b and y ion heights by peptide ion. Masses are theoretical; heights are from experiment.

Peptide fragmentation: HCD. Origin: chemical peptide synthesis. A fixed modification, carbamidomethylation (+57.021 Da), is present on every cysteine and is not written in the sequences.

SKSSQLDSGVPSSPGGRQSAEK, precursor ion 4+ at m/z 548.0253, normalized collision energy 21
(216.134, 2) [b2]
(400.870, 35) [y12+++]
(445.714, 2) [b9++]
(495.249, 9) [b10++]
(518.257, 2) [b5]
(543.775, 2) [b11++]
(552.276, 2) [y11++]
(600.802, 100) [y12++]
(650.336, 1) [y13++]
(678.847, 3) [y14++]
(722.363, 3) [y15++]
(746.368, 1) [b7]
(779.876, 2) [y16++]
(890.421, 8) [b9]
(989.490, 6) [b10]

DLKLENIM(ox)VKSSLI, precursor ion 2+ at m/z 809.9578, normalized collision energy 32
(132.102, 9) [y1]
(229.118, 17) [b2]
(245.186, 30) [y2]
(332.218, 3) [y3]
(357.213, 33) [b3]
(413.737, 3) [b7++]
(419.250, 6) [y4]
(470.297, 100) [b4]
(487.255, 7) [b8++]
(547.345, 87) [y5]
(575.313, 2) [y10++]
(599.340, 61) [b5]
(600.836, 3) [b10++]
(644.352, 28) [b11++]
(646.413, 30) [y6]
(687.869, 21) [b12++]
(695.902, 66) [y12++]
(713.383, 25) [b6]
(744.411, 20) [b13++]
(752.444, 30) [y13++]
(793.449, 38) [y7]
(826.467, 37) [b7]
(906.533, 15) [y8]
(973.502, 21) [b8]
(1020.576, 23) [y9]
(1072.571, 32) [b9]
(1149.618, 40) [y10]
(1200.666, 7) [b10]
(1262.702, 29) [y11]
(1287.698, 2) [b11]

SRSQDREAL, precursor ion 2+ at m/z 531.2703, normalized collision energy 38
(132.102, 39) [y1]
(203.139, 18) [y2]
(244.140, 18) [b2]
(365.683, 37) [b6++]
(366.188, 10) [y6++]
(430.204, 33) [b7++]
(459.231, 21) [b4]
(465.723, 23) [b8++]
(488.283, 59) [y4]
(574.258, 66) [b5]
(603.310, 23) [y5]
(731.368, 19) [y6]
(818.400, 100) [y7]

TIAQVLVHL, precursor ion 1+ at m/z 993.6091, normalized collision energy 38
(215.139, 64) [b2]
(269.161, 100) [y2]
(286.176, 23) [b3]
(368.229, 17) [y3]
(414.235, 46) [b4]
(481.313, 6) [y4]
(513.303, 28) [b5]
(580.382, 5) [y5]
(626.387, 6) [b6]
(862.515, 3) [b8]

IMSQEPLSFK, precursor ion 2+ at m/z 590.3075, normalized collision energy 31
(147.113, 3) [y1]
(245.132, 18) [b2]
(294.181, 5) [y2]
(332.164, 3) [b3]
(381.213, 10) [y3]
(494.297, 1) [y4]
(533.766, 2) [y9++]
(589.265, 1) [b5]
(591.350, 43) [y5]
(720.393, 16) [y6]
(848.451, 8) [y7]
(935.483, 100) [y8]
(1066.524, 23) [y9]

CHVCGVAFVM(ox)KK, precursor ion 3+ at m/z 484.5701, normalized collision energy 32
(147.113, 8) [y1]
(261.159, 3) [y4++]
(275.208, 17) [y2]
(279.102, 3) [b4++]
(298.097, 34) [b2]
(307.612, 11) [b5++]
(334.694, 23) [y5++]
(370.212, 23) [y6++]
(397.165, 26) [b3]
(422.243, 26) [y3]
(521.312, 50) [y4]
(528.272, 10) [y9++]
(557.196, 15) [b4]
(577.807, 3) [y10++]
(614.217, 100) [b5]
(668.380, 44) [y5]
(713.286, 57) [b6]
(739.417, 62) [y6]
(784.323, 27) [b7]
(895.507, 4) [y8]
(931.391, 5) [b8]

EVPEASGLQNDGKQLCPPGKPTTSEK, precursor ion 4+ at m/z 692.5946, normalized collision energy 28
(147.113, 10) [y1]
(229.118, 25) [b2]
(521.282, 50) [y10++]
(543.287, 5) [y15+++]
(601.298, 10) [y11++]
(657.840, 5) [y12++]
(662.336, 25) [y6]
(700.025, 5) [y19+++]
(719.032, 10) [y20+++]
(721.869, 10) [y13++]
(748.043, 25) [y21+++]
(771.722, 75) [y22+++]
(814.427, 15) [y15++]
(814.736, 25) [y23+++]
(847.087, 100) [y24+++]
(928.962, 10) [y17++]
(944.505, 10) [y9]
(992.991, 10) [y18++]
(1041.557, 30) [y10]
(1201.588, 10) [y11]

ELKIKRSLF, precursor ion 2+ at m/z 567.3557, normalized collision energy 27
(166.086, 14) [y1]
(243.134, 6) [b2]
(279.170, 3) [y2]
(371.229, 7) [b3]
(382.245, 1) [y6++]
(384.758, 1) [b6++]
(428.274, 3) [b7++]
(446.292, 100) [y7++]
(484.313, 16) [b4]
(484.816, 58) [b8++]
(502.834, 75) [y8++]
(522.303, 23) [y4]
(650.398, 72) [y5]
(763.482, 89) [y6]
(768.509, 4) [b6]
(855.541, 2) [b7]
(891.577, 35) [y7]
(968.625, 2) [b8]

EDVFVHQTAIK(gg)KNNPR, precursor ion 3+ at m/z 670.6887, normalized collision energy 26
(175.119, 1) [y1]
(245.077, 24) [b2]
(272.172, 5) [y2]
(314.680, 3) [y5++]
(344.145, 20) [b3]
(386.215, 3) [y3]
(435.749, 16) [y6++]
(491.214, 11) [b4]
(492.291, 10) [y7++]
(500.258, 15) [y4]
(527.809, 4) [y8++]
(578.333, 9) [y9++]
(590.282, 6) [b5]
(628.353, 20) [y5]
(642.363, 23) [y10++]
(691.857, 2) [b11++]
(710.892, 100) [y11++]
(727.341, 6) [b6]
(755.904, 2) [b12++]
(760.426, 55) [y12++]
(812.926, 2) [b13++]
(833.960, 72) [y13++]
(855.400, 3) [b7]
(869.947, 3) [b14++]
(870.490, 15) [y6]
(883.495, 23) [y14++]
(941.008, 6) [y15++]
(956.447, 2) [b8]
(983.574, 4) [y7]
(1027.484, 6) [b9]
(1054.612, 3) [y8]
(1140.568, 6) [b10]
(1155.659, 4) [y9]
(1283.718, 2) [y10]
(1382.706, 1) [b11]

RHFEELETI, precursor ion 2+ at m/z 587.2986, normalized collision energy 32
(132.102, 30) [y1]
(233.150, 58) [y2]
(285.643, 9) [b4++]
(294.167, 9) [b2]
(350.164, 47) [b5++]
(406.706, 23) [b6++]
(441.236, 9) [b3]
(471.227, 18) [b7++]
(521.751, 5) [b8++]
(570.278, 22) [b4]
(699.321, 100) [b5]
(812.405, 58) [b6]
(941.448, 97) [b7]
(1042.495, 13) [b8]